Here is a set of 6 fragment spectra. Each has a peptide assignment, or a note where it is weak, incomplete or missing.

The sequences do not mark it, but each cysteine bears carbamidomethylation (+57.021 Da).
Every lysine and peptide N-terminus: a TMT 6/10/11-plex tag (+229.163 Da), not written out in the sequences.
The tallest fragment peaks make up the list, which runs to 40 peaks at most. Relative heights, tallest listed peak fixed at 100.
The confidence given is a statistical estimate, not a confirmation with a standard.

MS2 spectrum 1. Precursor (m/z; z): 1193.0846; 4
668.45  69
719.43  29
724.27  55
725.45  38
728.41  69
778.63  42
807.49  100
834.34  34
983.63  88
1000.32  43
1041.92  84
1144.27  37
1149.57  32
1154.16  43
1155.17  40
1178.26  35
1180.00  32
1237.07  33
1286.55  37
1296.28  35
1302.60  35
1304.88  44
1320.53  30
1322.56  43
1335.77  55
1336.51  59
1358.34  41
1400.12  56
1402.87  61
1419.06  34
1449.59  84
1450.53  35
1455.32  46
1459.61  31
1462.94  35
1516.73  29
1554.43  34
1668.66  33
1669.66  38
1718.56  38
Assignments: no assignments
Possible peptides: no confident match

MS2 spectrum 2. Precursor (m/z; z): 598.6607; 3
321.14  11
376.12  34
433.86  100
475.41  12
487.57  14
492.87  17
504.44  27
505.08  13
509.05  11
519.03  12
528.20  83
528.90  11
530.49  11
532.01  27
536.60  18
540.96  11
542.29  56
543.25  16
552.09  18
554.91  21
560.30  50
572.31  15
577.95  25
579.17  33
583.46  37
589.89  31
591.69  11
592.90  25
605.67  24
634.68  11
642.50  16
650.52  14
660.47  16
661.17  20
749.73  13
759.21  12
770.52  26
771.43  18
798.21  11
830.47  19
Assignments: no assignments
Possible peptides: none found

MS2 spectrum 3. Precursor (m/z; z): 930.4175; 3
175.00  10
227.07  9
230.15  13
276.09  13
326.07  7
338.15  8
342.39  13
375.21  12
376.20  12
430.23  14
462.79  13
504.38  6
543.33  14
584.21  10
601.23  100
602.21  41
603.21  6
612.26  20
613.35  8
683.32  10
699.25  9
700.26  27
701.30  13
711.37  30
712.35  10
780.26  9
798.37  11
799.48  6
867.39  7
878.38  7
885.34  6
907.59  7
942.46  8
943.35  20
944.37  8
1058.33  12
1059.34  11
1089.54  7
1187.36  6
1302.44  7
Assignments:
175.00 → y(1)
276.09 → y(2)
375.21 → y(3)
504.38 → y(4)
601.23 → y(5)
700.26 → y(6)
943.35 → y(8)
1058.33 → y(9)
430.23 → b(2)
543.33 → b(3)
584.21 → y(5)-NH3
683.32 → y(6)-NH3
612.26 → b(4)-H3PO4
711.37 → b(5)-H3PO4
798.37 → b(6)-H3PO4
878.38 → b(6)-H2O
885.34 → b(7)-H3PO4
942.46 → b(8)-H3PO4
1089.54 → b(9)-H3PO4
602.21 → y(5) M+1
613.35 → b(4)-H3PO4 M+1
701.30 → y(6) M+1
712.35 → b(5)-H3PO4 M+1
799.48 → b(6)-H3PO4 M+1
944.37 → y(8) M+1
Possible peptides:
#1 SLLS(ph)VSSGM(ox)EGDNEDNEVPEVTR [0.55]
#2 SLLSVS(ph)SGM(ox)EGDNEDNEVPEVTR [0.25]
#3 SLLSVSS(ph)GM(ox)EGDNEDNEVPEVTR [0.20]

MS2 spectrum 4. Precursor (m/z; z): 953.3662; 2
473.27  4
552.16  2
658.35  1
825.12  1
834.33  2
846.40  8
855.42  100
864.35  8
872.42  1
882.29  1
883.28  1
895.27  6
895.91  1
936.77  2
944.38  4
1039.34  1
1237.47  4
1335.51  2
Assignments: no assignments
Possible peptides: none found

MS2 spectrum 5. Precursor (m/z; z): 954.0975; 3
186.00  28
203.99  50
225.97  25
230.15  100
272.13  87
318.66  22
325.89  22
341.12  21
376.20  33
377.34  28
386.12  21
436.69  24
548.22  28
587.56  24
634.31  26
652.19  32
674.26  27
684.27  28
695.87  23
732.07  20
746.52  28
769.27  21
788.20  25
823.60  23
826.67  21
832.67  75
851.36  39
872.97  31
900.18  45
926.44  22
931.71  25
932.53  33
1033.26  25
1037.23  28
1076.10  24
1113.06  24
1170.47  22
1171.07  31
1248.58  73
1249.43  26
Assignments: no assignments
Possible peptides: not identified

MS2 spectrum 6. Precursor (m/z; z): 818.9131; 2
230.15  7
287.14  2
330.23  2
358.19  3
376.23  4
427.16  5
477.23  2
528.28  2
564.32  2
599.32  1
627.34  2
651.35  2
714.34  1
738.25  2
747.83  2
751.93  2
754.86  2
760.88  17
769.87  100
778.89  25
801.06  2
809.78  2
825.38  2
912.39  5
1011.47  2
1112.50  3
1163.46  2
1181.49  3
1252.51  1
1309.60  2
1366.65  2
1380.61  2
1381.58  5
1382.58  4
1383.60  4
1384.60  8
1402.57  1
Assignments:
376.23 → y(1)
477.23 → y(2)
564.32 → y(3)
651.35 → y(4)
738.25 → y(5)
825.38 → y(6)
912.39 → y(7)
1011.47 → y(8)
1112.50 → y(9)
287.14 → b(1)
1181.49 → y(10)-H3PO4
1252.51 → y(11)-H3PO4
427.16 → b(3)-H3PO4
528.28 → b(4)-H3PO4
627.34 → b(5)-H3PO4
714.34 → b(6)-H3PO4
1163.46 → b(11)-H3PO4
330.23 → a(2)
769.87 → p-H3PO4++
809.78 → p-H2O++
Possible peptides:
#1 GAS(ph)TVSSSSSTK [0.95]
Modifications: phosphorylation on S3; Monoisotopic mass: 1635.8122 Da

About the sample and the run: The biological material was derived from Homo sapiens. Spectra were acquired on Orbitrap Fusion. Low-resolution MS/MS; allow 0.5 m/z on fragment masses.